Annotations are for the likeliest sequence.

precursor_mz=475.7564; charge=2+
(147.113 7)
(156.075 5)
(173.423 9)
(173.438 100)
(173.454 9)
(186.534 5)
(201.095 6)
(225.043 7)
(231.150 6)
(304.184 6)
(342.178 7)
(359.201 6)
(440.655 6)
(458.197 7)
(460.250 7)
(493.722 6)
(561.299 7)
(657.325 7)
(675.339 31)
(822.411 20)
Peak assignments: 342.178 is y3-NH3 | 359.201 is y3 | 460.250 is y4 | 561.299 is y5 | 657.325 is y6-H2O | 675.339 is y6 | 822.411 is y7
Likeliest peptide: KFNTTPSR (0.99)
Share of listed intensity explained: 32%
Cleavages seen: 5 of 7
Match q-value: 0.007

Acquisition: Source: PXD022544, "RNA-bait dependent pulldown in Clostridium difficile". Taxonomy: Clostridioides difficile 630. RNA-binding proteins of Clostridium difficile strain 630 were captured from cell lysate with biotinylated bait RNAs on streptavidin beads and identified by mass spectrometry. Digestion of the proteins employed trypsin. Instrument: Orbitrap Fusion; fragmentation: HCD.